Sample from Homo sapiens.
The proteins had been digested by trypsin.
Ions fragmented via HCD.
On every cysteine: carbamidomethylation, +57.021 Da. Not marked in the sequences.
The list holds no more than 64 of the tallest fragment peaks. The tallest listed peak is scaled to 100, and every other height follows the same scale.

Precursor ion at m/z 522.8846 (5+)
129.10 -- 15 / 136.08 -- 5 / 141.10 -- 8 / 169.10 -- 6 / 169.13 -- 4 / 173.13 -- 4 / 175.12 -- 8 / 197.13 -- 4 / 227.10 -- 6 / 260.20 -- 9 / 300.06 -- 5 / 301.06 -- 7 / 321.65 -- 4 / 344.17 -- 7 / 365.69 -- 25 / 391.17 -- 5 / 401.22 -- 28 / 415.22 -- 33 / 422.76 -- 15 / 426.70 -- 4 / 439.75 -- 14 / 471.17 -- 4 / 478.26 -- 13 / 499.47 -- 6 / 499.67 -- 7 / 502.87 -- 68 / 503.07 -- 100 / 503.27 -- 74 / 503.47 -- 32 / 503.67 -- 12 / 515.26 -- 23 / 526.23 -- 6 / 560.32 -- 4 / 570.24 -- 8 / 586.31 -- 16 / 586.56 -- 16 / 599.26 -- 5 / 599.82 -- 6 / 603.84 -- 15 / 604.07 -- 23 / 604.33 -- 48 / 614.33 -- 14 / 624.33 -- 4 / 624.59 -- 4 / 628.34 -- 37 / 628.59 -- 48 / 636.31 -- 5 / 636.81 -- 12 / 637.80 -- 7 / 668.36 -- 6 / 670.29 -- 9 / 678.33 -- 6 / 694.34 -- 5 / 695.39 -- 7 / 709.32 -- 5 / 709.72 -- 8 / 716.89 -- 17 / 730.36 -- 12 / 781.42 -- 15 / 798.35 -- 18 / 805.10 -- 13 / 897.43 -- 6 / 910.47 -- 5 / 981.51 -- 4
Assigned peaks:
175.12 → y1 +R
439.75 → y7++
560.32 → y9++ +QI
603.84 → y10++ +S
668.36 → y11++ +E
716.89 → y12++ +P
478.26 → y12+++
709.72 → y18+++
781.42 → y20+++ +SQ
805.10 → y21+++ +A
502.87 → y22^5 +P
197.13 → b2 +VP
169.13 → a2
503.07 → y22^5 isotope
503.27 → y22^5 2nd isotope
503.47 → y22^5 3rd isotope
Proposed sequence: VPASQPRPESKPESQIPPQRPQR with an M+1 precursor
Posterior probability: 0.90
Molecular formula: C112H185N37O35
Monoisotopic mass: 2608.3834 Da
Share of listed intensity explained: 41%
Backbone bonds with an ion: 10 of 22
From protein: Ras GTPase-activating protein-binding protein 1 (G3BP1, Q13283)
Protein positions: 277-299
Taxon: Homo sapiens
Precursor neutral mass: 2609.387 Da (M+1 peak)
Order taken from the database: S4-Q5, P6-K11, Q15-I16, P17-Q22